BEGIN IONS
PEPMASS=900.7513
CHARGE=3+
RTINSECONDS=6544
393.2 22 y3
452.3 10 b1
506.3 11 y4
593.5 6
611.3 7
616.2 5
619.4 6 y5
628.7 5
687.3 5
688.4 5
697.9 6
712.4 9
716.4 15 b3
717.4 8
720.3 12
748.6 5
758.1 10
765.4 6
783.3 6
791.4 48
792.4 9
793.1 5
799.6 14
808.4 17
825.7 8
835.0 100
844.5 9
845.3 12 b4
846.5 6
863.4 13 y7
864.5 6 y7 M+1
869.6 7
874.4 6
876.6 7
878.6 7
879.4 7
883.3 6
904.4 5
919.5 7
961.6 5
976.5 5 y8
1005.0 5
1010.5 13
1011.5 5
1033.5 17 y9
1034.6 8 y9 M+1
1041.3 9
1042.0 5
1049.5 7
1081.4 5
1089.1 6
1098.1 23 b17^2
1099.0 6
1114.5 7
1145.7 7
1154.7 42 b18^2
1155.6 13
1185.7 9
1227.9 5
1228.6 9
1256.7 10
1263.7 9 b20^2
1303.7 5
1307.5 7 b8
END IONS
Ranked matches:
1. (tmtpro)-FC(triox)LEGM(ox)EESGSEGLDELIFAR: probable
Modifications: a TMTpro tag on the N-terminus, trioxidation on C2 and oxidation on M6 | Calculated monoisotopic mass: 2699.2267 Da | Precursor mass error: +2.0 ppm | Cleavages seen: 11 of 20 | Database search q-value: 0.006 | Taxon: Homo sapiens | Order not shown by the fragments: C2-L3, G5-E8, S9-E12, D15-E16, F19-A20

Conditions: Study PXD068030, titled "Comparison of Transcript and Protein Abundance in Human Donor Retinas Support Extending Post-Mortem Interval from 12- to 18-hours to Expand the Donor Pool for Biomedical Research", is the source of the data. Sample origin: Homo sapiens. Retina punches were lysed in SDS/TEAB by bead beating and sonication, then S-Trap trypsin digested and TMTpro 16-plex labelled. The mixture was split into 20 online high-pH fractions, then run on low-pH 140-min RP LC on an Orbitrap Eclipse with SPS-MS3. Experimental condition: material: retina (macular punch inferior to fovea); mixed in multiplex: post-mortem interval 12 h and 18 h, 7 donors; fraction: high pH fraction 21% acetonitrile. The enzyme used for digestion was trypsin. Mass spectrometer Orbitrap Eclipse, fragmentation CID. Fragments were measured at unit resolution, so match them within 0.5 m/z.